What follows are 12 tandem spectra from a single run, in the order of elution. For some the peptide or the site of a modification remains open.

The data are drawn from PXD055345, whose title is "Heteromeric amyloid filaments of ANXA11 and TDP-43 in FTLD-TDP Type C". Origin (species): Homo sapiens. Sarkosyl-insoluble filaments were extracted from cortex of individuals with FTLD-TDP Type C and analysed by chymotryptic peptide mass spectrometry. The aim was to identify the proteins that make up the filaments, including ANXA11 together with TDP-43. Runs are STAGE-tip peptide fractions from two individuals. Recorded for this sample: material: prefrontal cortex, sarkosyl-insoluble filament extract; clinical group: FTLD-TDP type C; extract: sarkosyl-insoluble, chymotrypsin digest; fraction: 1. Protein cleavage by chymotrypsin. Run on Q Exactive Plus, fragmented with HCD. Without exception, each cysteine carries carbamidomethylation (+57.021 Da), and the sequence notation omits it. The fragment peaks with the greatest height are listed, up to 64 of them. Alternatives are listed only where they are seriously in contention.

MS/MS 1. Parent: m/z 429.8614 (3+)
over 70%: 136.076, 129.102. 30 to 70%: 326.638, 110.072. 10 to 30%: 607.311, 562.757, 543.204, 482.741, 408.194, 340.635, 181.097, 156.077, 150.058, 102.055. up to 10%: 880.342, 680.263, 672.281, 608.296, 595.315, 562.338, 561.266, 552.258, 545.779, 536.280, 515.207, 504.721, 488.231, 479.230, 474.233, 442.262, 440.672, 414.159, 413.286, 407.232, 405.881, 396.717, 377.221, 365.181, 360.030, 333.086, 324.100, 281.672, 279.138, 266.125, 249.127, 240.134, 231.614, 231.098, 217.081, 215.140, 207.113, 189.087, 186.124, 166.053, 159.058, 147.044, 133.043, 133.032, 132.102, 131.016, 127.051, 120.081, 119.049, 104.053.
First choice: YCGDTEGKKVM
Posterior probability: 99%
Identified fragments: 102.055 [imm E], 104.053 [imm M], 133.043 [imm C(cam)], 136.076 [imm Y], 150.058 [y1], 249.127 [y2], 281.672 [y5++], 324.100 [b2], 333.086 [internal-CGD], 377.221 [y3], 396.717 [y7++], 413.286 [internal-GKKV], 482.741 [y9++], 562.338 [y5], 562.757 [y10++]

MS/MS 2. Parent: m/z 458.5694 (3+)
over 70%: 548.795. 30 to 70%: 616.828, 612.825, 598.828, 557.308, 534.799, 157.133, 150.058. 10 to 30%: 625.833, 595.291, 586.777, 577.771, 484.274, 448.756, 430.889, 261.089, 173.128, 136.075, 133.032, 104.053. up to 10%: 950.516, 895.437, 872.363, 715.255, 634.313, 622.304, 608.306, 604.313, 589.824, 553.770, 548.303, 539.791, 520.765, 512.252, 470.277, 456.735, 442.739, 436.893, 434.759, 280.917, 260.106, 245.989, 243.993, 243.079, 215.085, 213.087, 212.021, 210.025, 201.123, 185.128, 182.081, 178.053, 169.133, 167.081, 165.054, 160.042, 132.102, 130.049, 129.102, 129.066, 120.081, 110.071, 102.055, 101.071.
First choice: AIGARARAEAEQM
Posterior probability: 90%
Identified fragments: 101.071 [imm Q], 102.055 [imm E], 104.053 [imm M], 129.066 [internal-GA], 150.058 [y1], 157.133 [a2], 185.128 [b2], 260.106 [y2-H2O], 261.089 [y2-NH3], 448.756 [b9++], 484.274 [b10++], 539.791 [b11-H2O++], 548.795 [b11++], 586.777 [y11-NH3++], 595.291 [y11++], 604.313 [b12-NH3++], 612.825 [b12++], 950.516 [b10-NH3]

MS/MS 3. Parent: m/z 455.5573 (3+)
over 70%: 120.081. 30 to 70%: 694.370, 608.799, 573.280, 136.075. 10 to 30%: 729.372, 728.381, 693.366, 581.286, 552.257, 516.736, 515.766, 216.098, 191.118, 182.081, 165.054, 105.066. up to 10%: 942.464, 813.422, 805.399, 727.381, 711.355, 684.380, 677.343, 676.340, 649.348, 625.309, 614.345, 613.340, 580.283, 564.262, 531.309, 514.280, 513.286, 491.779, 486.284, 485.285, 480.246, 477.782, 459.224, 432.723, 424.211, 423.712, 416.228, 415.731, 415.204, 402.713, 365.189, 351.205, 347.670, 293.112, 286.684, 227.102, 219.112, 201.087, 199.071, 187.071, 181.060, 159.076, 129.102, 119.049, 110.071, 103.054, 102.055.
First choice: FADAEEEQRRL at M+1
Posterior probability: 99%
Identified fragments: 102.055 [imm E], 120.081 [imm F], 159.076 [internal-AD-CO], 187.071 [internal-AD], 191.118 [a2], 201.087 [internal-AE], 219.112 [b2], 286.684 [y4++], 351.205 [y5++], 415.731 [y6++], 480.246 [y7++], 515.766 [y8++], 573.280 [y9++], 608.799 [y10++], 684.380 [y5-NH3], 813.422 [y6-NH3], 942.464 [y7-NH3]

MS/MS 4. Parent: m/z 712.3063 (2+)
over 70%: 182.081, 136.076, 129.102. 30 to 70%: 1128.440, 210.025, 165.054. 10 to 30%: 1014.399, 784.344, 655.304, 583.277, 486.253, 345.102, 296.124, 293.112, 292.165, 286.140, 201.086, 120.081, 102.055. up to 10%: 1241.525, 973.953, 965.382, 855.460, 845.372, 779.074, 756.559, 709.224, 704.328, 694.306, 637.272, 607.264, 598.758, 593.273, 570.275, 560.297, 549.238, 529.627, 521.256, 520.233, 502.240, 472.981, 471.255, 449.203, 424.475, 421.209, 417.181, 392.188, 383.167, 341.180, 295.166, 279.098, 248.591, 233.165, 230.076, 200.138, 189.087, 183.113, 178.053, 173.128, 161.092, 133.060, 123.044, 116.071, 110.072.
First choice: YKEYAEDDNIY at M+1
Posterior probability: 99%
Identified fragments: 102.055 [imm E], 136.076 [imm Y], 182.081 [y1], 292.165 [b2], 295.166 [y2], 345.102 [internal-DDN], 421.209 [b3], 655.304 [b5], 784.344 [b6], 1014.399 [b8], 1128.440 [b9], 1241.525 [b10]

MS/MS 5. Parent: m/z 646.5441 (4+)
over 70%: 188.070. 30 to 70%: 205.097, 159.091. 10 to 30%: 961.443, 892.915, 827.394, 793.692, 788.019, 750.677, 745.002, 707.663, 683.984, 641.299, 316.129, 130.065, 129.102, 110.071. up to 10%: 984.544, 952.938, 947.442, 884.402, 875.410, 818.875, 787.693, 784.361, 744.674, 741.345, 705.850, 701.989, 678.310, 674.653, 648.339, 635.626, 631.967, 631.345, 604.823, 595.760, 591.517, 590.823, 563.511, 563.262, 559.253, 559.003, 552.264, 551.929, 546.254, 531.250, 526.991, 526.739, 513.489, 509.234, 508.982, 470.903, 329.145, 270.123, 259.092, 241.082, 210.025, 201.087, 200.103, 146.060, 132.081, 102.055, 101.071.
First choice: KEIRSQLESHSDQN[Deamidated]MHQAEEW
Posterior probability: 80%
Not ruled out: KEIRSQLESHSDQ[Deamidated]NMHQAEEW 20%
Identified fragments (top candidate): 101.071 [imm Q], 102.055 [imm E], 110.071 [imm H], 159.091 [imm W], 200.103 [internal-QA], 201.087 [internal-AE], 205.097 [y1], 241.082 [internal-EE-H2O], 259.092 [internal-EE], 316.129 [y2-H2O], 329.145 [internal-QAE], 470.903 [b12+++], 551.929 [b14+++], 552.264 [b14+++ 13C], 604.823 [b10++], 641.299 [b16+++], 648.339 [b11++], 683.984 [b17+++], 705.850 [b12++], 707.663 [b18+++], 750.677 [b19+++], 793.692 [b20+++], 818.875 [b14-NH3++], 827.394 [b14++], 884.402 [b15-NH3++], 892.915 [b15++], 952.938 [b16-NH3++], 961.443 [b16++], 984.544 [b8]

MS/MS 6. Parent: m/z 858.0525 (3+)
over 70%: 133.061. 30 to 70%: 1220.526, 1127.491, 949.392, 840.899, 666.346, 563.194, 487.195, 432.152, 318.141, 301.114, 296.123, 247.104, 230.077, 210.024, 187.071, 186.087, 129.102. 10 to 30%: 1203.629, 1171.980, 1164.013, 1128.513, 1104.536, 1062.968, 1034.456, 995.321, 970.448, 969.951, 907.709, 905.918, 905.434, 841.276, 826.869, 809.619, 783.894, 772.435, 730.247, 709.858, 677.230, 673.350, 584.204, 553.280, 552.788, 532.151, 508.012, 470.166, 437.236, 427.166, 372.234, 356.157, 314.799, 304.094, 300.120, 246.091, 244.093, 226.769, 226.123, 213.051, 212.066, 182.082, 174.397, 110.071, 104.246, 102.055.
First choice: SRKVSDVTSSGVQSFDEEEGEANN at M+1
Posterior probability: 99%
Identified fragments: 102.055 [imm E], 133.061 [y1], 230.077 [y2-NH3], 247.104 [y2], 301.114 [y3-NH3], 318.141 [y3], 372.234 [b3], 437.236 [b8++], 552.788 [b11++], 666.346 [b13++], 673.350 [b6], 709.858 [b14++], 772.435 [b7], 840.899 [b16++], 905.434 [b17++], 969.951 [b18++], 970.448 [b18++ 13C], 1034.456 [b19++], 1062.968 [b20++], 1127.491 [b21++], 1203.629 [b12]

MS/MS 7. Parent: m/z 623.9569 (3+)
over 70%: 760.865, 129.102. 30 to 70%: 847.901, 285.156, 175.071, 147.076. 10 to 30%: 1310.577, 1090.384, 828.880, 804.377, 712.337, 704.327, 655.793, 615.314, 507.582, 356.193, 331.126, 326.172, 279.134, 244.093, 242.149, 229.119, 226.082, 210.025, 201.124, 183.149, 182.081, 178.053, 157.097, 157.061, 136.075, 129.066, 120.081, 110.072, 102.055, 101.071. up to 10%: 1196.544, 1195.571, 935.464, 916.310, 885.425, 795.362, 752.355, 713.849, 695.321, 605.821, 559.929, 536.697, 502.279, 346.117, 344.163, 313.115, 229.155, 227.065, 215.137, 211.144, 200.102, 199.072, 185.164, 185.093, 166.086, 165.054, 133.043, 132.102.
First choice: SSSSPIDEMEERKSSSL at M+1
Posterior probability: 99%
Identified fragments: 102.055 [imm E], 132.102 [y1], 147.076 [a2], 157.061 [b2-H2O], 175.071 [b2], 201.124 [y2-H2O], 244.093 [b3-H2O], 326.172 [internal-PID], 331.126 [b4-H2O], 655.793 [y11++], 712.337 [y12++], 752.355 [y13-NH3++], 760.865 [y13++], 795.362 [y14-H2O++], 804.377 [y14++], 847.901 [y15++], 935.464 [y8], 1195.571 [y10], 1310.577 [y11]

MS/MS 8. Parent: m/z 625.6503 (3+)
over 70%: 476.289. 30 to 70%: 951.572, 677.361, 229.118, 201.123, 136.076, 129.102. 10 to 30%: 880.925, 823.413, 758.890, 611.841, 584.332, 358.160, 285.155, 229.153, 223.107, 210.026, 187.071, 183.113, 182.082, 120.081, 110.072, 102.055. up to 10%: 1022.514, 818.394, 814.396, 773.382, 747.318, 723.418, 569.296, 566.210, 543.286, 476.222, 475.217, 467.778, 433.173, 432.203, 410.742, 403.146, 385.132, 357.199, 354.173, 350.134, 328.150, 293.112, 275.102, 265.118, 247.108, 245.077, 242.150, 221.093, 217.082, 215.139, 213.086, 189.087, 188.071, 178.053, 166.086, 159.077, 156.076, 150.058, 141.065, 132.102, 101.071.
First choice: LDEYGETDPGLKRGNPL at M+1
Posterior probability: 99%
Identified fragments: 102.055 [imm E], 132.102 [y1], 136.076 [imm Y], 159.077 [internal-GE-CO], 187.071 [internal-GE], 189.087 [internal-TD-CO], 201.123 [a2], 213.086 [internal-DP], 217.082 [internal-TD], 221.093 [internal-YG], 229.118 [b2], 229.153 [y2], 245.077 [internal-DE], 265.118 [internal-EY-CO], 275.102 [internal-EY-H2O], 293.112 [internal-EY], 350.134 [internal-EYG], 358.160 [b3], 403.146 [internal-GETD], 467.778 [y9-NH3++], 476.289 [y9++], 584.332 [y11++], 677.361 [y13++], 758.890 [y14++], 814.396 [b15-H2O++], 823.413 [y15++], 880.925 [y16++], 951.572 [y9]

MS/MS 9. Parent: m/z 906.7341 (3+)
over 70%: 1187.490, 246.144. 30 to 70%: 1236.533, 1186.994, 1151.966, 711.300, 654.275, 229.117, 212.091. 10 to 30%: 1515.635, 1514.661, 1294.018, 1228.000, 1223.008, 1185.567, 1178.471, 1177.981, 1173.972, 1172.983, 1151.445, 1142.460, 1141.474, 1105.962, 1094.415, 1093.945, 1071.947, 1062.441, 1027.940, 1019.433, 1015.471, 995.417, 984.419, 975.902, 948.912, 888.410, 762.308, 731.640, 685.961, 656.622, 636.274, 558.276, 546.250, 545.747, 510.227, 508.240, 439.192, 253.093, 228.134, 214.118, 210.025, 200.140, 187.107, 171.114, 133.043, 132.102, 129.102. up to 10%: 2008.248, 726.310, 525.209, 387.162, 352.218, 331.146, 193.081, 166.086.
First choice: SVHDSQGPPNANEDYREASSCAVNL at M+1
Posterior probability: 99%
Identified fragments: 132.102 [y1], 133.043 [imm C(cam)], 171.114 [internal-AV], 187.107 [b2], 214.118 [internal-VN], 228.134 [y2-H2O], 229.117 [y2-NH3], 246.144 [y2], 253.093 [internal-HD], 439.192 [b4], 510.227 [b10++], 545.747 [b11++], 546.250 [b11++ 13C], 636.274 [b6-H2O], 654.275 [b6], 711.300 [b7], 948.912 [b17++], 975.902 [b18-NH3++], 984.419 [b18++], 995.417 [y18-NH3++], 1019.433 [b19-NH3++], 1027.940 [b19++], 1062.441 [b20-H2O++], 1142.460 [b21-H2O++], 1177.981 [b22-H2O++], 1178.471 [b22-NH3++], 1186.994 [b22++], 1187.490 [b12-NH3], 1228.000 [b23-NH3++], 1236.533 [b23++]

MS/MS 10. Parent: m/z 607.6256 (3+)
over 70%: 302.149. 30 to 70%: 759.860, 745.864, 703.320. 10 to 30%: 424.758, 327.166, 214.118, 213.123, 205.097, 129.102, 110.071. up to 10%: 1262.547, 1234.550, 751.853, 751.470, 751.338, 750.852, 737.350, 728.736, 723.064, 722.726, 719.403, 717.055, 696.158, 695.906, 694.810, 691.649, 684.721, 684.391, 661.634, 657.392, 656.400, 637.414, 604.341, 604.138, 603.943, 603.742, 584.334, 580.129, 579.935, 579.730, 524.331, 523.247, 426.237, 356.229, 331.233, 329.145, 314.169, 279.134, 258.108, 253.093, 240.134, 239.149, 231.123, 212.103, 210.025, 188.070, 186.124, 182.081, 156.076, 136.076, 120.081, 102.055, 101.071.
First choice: KQEQEEYQREGIPW at M+1
Posterior probability: 60%
Identified fragments: 101.071 [imm Q], 102.055 [imm E], 120.081 [b2-H2O++], 136.076 [imm Y], 205.097 [y1], 239.149 [b2-H2O], 240.134 [b2-NH3], 302.149 [y2], 694.810 [b11-NH3++], 703.320 [b11++], 750.852 [b12-H2O++], 751.338 [b12-NH3++], 759.860 [b12++]

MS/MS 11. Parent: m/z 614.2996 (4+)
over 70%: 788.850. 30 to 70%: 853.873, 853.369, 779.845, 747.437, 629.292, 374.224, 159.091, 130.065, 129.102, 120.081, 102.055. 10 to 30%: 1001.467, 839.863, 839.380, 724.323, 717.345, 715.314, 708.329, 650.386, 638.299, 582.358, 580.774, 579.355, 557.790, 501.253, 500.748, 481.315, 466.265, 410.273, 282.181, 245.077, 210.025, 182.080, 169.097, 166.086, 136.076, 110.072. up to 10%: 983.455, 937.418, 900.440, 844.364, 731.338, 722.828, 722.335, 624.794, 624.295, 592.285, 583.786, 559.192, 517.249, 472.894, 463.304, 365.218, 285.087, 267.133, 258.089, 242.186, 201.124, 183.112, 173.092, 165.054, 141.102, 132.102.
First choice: EATDARRAFPCWDEPAIKATF at M+2
Posterior probability: 90%
Identified fragments: 102.055 [a1], 120.081 [imm F], 141.102 [internal-PA-CO], 159.091 [imm W], 166.086 [y1], 169.097 [internal-PA], 173.092 [a2], 242.186 [internal-IK], 245.077 [internal-DE], 258.089 [internal-PC], 267.133 [y2], 282.181 [internal-PAI], 365.218 [y7-H2O++], 374.224 [y7++], 410.273 [internal-PAIK], 466.265 [y4], 481.315 [internal-PAIKA], 500.748 [b9-H2O++], 501.253 [b9-H2O++ 13C], 579.355 [y5], 582.358 [internal-PAIKAT], 629.292 [b11-H2O++], 638.299 [b11++], 650.386 [y6], 722.335 [b12-H2O++], 722.828 [b12-NH3++], 731.338 [b12++], 747.437 [y7], 779.845 [b13-H2O++], 788.850 [b13++], 844.364 [b14-H2O++], 853.369 [b14++], 853.873 [b14++ 13C], 937.418 [b16++]

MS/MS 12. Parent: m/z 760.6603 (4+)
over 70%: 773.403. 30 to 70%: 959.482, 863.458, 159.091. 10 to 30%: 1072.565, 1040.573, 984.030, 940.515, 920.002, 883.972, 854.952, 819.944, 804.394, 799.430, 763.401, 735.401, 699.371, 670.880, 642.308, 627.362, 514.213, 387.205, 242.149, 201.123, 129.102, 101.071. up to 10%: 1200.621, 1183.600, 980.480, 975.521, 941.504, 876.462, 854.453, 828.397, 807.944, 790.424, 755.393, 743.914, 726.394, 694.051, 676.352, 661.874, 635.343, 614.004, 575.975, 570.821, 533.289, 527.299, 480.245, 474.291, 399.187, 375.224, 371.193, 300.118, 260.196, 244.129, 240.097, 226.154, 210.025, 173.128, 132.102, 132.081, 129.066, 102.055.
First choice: VTPKTTGARVELSEQQLQLWPSDVDKL at M+1
Posterior probability: 99%
Identified fragments: 101.071 [imm Q], 102.055 [imm E], 129.066 [internal-GA], 132.102 [y1], 159.091 [imm W], 173.128 [a2], 201.123 [b2], 226.154 [internal-PK], 242.149 [internal-QL], 244.129 [internal-DK], 260.196 [y2], 300.118 [internal-PSD], 375.224 [y3], 387.205 [y7++], 399.187 [internal-PSDV], 474.291 [y4], 480.245 [y8++], 514.213 [internal-PSDVD], 533.289 [b15+++], 570.821 [b11++], 575.975 [b16+++], 627.362 [b12++], 642.308 [internal-PSDVDK], 661.874 [b13-H2O++], 670.880 [b13++], 676.352 [y6], 694.051 [b19+++], 726.394 [b14-H2O++], 735.401 [b14++], 755.393 [y7-H2O], 773.403 [y7], 790.424 [b15-H2O++], 799.430 [b15++], 854.453 [b16-H2O++], 854.952 [b16-NH3++], 863.458 [b16++], 920.002 [b17++], 959.482 [y8], 975.521 [b18-NH3++], 984.030 [b18++], 1040.573 [b19++], 1072.565 [y9], 1183.600 [y10-NH3], 1200.621 [y10]